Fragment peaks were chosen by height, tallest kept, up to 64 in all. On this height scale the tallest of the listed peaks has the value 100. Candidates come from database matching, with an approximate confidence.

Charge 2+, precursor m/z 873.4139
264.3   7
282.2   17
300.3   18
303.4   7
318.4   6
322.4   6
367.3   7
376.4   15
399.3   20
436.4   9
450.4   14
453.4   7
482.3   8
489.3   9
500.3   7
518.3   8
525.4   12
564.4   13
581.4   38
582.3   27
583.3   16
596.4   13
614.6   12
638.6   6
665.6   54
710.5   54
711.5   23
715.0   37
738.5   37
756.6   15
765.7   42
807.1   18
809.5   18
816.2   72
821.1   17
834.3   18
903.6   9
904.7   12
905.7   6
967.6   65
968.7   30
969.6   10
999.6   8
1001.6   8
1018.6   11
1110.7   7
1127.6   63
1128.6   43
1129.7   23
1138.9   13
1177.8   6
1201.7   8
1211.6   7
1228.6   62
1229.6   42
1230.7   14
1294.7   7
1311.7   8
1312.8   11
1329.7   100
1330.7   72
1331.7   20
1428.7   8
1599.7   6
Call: DTTVTTC[Carbamidomethyl]TGVEMFRK
Chance of being right: 99%
Calculated mass: 1744.8124 Da; Mass error: +0.5 ppm; Cleavages seen: 13 of 14; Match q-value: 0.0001
Peak identities:
264.3   7 = unknown
282.2   17 = unknown
300.3   18 = b3-H2O
303.4   7 = y2
318.4   6 = b3
322.4   6 = unknown
367.3   7 = unknown
376.4   15 = unknown
399.3   20 = b4-H2O
436.4   9 = unknown
450.4   14 = y3
453.4   7 = unknown
482.3   8 = unknown
489.3   9 = unknown
500.3   7 = b5-H2O
518.3   8 = b5
525.4   12 = unknown
564.4   13 = y4-NH3 or y9++
581.4   38 = y4
582.3   27 = unknown
583.3   16 = unknown
596.4   13 = unknown
614.6   12 = unknown
638.6   6 = unknown
665.6   54 = y11++
710.5   54 = y5
711.5   23 = y5 isotope
715.0   37 = y12++
738.5   37 = unknown
756.6   15 = y13-H2O++
765.7   42 = y13++
807.1   18 = y14-H2O++
809.5   18 = y6
816.2   72 = y14++
821.1   17 = unknown
834.3   18 = unknown
903.6   9 = unknown
904.7   12 = unknown
905.7   6 = unknown
967.6   65 = y8
968.7   30 = y8 isotope
969.6   10 = unknown
999.6   8 = unknown
1001.6   8 = unknown
1018.6   11 = unknown
1110.7   7 = y9-NH3
1127.6   63 = y9
1128.6   43 = y9 isotope
1129.7   23 = unknown
1138.9   13 = unknown
1177.8   6 = unknown
1201.7   8 = unknown
1211.6   7 = y10-NH3
1228.6   62 = y10
1229.6   42 = y10 isotope
1230.7   14 = unknown
1294.7   7 = unknown
1311.7   8 = y11-H2O
1312.8   11 = y11-NH3
1329.7   100 = y11
1330.7   72 = y11 isotope
1331.7   20 = unknown
1428.7   8 = y12
1599.7   6 = b14

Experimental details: The protease here was trypsin. The mass spectrometer used for acquisition was LTQ Orbitrap Velos. Fragments were measured at unit resolution, so match them within 0.5 m/z.